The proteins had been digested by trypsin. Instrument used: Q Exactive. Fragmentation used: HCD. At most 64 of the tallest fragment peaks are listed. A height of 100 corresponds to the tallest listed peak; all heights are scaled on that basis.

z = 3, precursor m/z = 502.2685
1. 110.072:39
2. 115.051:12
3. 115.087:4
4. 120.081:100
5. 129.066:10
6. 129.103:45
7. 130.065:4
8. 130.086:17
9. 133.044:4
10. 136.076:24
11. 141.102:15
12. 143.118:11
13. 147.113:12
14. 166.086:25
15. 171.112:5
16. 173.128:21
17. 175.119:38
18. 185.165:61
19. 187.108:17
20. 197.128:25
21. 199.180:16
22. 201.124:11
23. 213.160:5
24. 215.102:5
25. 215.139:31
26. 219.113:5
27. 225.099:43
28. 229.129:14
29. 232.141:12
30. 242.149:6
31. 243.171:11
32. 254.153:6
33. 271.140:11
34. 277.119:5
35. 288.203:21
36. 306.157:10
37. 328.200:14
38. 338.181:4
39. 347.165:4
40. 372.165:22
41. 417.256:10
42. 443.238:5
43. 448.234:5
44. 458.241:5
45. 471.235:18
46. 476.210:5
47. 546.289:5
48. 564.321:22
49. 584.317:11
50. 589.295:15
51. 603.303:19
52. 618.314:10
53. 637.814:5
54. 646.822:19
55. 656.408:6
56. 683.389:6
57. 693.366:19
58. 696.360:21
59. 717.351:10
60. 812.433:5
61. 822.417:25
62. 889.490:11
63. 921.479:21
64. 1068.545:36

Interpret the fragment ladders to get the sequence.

The precursor has m/z 502.2685 and charge 3+, which gives a neutral mass of 1503.784 Da.

y-ion ladder, read starting at the C-terminus, from H2O plus a proton (19.018):
y1 175.119: +156.101 = R
y? 417.256: +242.137 = tentatively E + L/I, or K + N, order unknown
y? 564.321: +147.065 = F
y? 693.366: +129.045 = E
y? 822.417: +129.051 = E
y? 921.479: +99.062 = V
y? 1068.545: +147.066 = F
Difference between MH+ and the last y ion: 436.25 = an unassigned stretch

b series | from N-terminus | start H+ (1.007):
b2 213.160: +212.153 = tentatively L/I + V, order unknown
b? 584.317: +371.157 = an unassigned stretch
b? 683.389: +99.072 = V
b? 812.433: +129.044 = E

Given the precursor mass, the b ion at 213.160 and the y ion at 1068.545 break bonds that are 224.09 apart: tentatively H + S, order unknown

These singly charged ions give only part of the sequence: {212.153}{224.09}FVEEF{242.137}R.

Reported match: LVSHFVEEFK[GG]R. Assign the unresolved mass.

Gap 212.153 -> LV (212.152)
Gap 224.09 -> SH (224.091)
Gap 242.137 -> K[GG] (242.138)
The peptide's calculated mass is 1503.783 Da.

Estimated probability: 99%
Annotated peaks: 110.072 (H immonium); 120.081 (F immonium); 175.119 (y_1); 185.165 (a_2); 187.108 (int(VS)); 213.160 (b_2); 225.099 (int(SH)); 277.119 (int(EF)); 338.181 (y_4-H2O^2+); 372.165 (int(SHF)); 417.256 (y_2); 471.235 (b_8^2+); 564.321 (y_3); 584.317 (b_5); 603.303 (y_8^2+); 637.814 (y_9-H2O^2+); 646.822 (y_9^2+); 683.389 (b_6); 693.366 (y_4); 696.360 (y_10^2+); 812.433 (b_7); 822.417 (y_5); 921.479 (y_6); 1068.545 (y_7)